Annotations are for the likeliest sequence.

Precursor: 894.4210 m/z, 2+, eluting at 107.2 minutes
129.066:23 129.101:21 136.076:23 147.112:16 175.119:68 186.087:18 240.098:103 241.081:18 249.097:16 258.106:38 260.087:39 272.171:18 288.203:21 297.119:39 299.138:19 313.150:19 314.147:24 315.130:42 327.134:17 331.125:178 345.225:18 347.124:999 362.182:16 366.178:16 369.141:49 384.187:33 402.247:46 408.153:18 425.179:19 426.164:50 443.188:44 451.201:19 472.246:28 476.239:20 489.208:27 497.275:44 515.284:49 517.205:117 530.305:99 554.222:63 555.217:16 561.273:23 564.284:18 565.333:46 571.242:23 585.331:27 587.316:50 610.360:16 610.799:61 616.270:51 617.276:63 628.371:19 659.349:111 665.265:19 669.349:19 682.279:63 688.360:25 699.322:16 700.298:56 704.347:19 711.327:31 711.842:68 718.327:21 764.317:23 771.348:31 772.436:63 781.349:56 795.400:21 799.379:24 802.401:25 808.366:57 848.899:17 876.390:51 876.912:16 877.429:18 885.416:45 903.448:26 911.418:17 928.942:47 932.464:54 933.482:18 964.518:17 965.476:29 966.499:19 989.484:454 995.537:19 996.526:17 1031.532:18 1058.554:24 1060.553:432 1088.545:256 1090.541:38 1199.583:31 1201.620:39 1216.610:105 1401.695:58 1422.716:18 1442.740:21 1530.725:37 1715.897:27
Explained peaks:
mz,ion
175.12,y_1
240.10,b_2-H2O
241.08,b_2-NH3
258.11,b_2
288.20,y_2
297.12,int(QEG-H2O)
314.15,int(GQQ)
315.13,int(QEG)
369.14,b_3-H2O
402.25,y_3
426.16,b_4-H2O
443.19,int(QEGQ)
530.31,y_5
554.22,b_5-H2O
659.35,y_6
682.28,b_6-H2O
700.30,b_6
772.44,y_7
781.35,b_7-H2O
885.42,parent-H2O++
932.46,y_8
989.48,y_9
1088.55,y_10
1199.58,y_11-NH3
1216.61,y_11
1401.70,y_13
1530.73,y_14
First choice: EQEGQQVGC(cam)IEGANLR 99%
Elemental formula: C71H118N24O28S
Mass error: +0.4 ppm
Matched intensity: 37%
Cleavages seen: 12 of 15
Residues the ladder does not order: E1-Q2, G4-Q5, G12-A13

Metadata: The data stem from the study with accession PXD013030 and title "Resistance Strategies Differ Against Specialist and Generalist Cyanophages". The sample: organism: Synechococcus; treatment: cyanophage infection. Digestion enzyme: trypsin. Instrument = Q Exactive; fragmentation = HCD.